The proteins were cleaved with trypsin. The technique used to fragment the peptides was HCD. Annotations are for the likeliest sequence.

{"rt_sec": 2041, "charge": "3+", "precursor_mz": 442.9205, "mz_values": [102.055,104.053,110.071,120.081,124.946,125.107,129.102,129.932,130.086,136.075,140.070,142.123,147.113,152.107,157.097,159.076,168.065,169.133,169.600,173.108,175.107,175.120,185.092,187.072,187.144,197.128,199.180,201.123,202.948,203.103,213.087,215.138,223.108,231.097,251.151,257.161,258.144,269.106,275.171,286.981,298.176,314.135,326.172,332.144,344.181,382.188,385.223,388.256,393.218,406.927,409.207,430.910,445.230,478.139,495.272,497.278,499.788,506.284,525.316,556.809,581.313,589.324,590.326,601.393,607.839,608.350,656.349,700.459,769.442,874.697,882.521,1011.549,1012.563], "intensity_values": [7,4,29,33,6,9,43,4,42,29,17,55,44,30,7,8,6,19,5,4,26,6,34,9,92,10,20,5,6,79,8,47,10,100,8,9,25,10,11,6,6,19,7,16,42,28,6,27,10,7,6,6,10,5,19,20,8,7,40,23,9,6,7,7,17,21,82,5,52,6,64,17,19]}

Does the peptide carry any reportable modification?
No, nothing to report.

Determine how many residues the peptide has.
It contains 11 residues.

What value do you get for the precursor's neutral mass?
With 1.00728 as the proton mass, (m/z − 1.00728) × 3 = 1325.740 Da.

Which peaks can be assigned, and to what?
231.097 = TE internal, 187.144 = a2, 656.349 = y5, 203.103 = TT internal, 882.521 = y7, 769.442 = y6, 215.138 = b2, 147.113 = y1, 129.102 = y1-18, 344.181 = TEL internal, 130.086 = y1-17, 525.316 = y4, 185.092 = TT-18 internal, 110.071 = imm(H), 382.188 = IMH internal, 388.256 = y3, 175.107 = TT-28 internal, 258.144 = y2-17, 556.809 = y9(2+), 497.278 = y8-18(2+), 314.135 = TTE-18 internal, 495.272 = LIMH internal, 1011.549 = y8, 332.144 = TTE internal, 275.171 = y2, 445.230 = b4, 269.106 = MH internal, 197.128 = b2-18, 257.161 = y2-18, 213.087 = TE-18 internal, 251.151 = HI internal, 326.172 = TEL-18 internal, 102.055 = imm(E), 506.284 = y8(2+), 385.223 = y6(2+), 298.176 = b3-18, 104.053 = imm(M)

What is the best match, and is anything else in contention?
LTTELIMHIQK [99%]

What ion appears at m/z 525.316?
m/z 525.316: y4, the last 4 residues (HIQK), charge 1+.

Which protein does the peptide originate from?
Interferon-induced GTP-binding protein Mx2 (MX2, P20592), residues 374 to 384.

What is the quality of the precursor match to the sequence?
We calculate m/z 442.9198, so the error is +1.5 ppm.